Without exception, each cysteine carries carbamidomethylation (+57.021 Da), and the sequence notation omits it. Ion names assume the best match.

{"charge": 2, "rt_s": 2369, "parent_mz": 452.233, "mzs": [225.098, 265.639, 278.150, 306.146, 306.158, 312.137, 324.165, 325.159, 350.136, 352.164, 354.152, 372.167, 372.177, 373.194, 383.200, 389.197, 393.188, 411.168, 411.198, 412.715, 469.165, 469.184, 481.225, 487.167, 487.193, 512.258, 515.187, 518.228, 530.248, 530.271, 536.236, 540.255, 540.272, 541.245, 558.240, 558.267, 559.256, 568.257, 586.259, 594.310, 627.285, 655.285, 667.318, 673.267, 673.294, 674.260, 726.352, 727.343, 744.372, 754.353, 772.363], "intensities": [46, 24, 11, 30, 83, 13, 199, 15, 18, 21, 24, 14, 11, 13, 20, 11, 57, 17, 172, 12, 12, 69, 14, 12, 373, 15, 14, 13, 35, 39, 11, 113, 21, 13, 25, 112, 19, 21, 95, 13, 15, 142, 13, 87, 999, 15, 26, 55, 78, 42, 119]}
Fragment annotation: 225.098 (int. HS) | 306.158 (b3-H2O) | 324.165 (b3) | 350.136 (int. SFD) | 372.167 (int. HSF) | 393.188 (b4-H2O) | 411.198 (b4) | 487.193 (int. HSFD) | 530.271 (a5) | 540.255 (b5-H2O) | 558.267 (b5) | 655.285 (b6-H2O) | 673.294 (b6) | 744.372 (a7) | 754.353 (b7-H2O) | 772.363 (b7)
Interpretation: SVHSFDVL
How sure: very strong
PTMs: none | Molecular formula: C41H62N10O13 | Theoretical neutral mass: 902.4498 Da | Explained intensity: 76% | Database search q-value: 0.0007 | Measured neutral mass: 902.451 Da

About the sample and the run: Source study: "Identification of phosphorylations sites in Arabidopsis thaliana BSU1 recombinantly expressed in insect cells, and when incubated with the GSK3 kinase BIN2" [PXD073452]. The sample originates from Arabidopsis thaliana. Digest: chymotrypsin.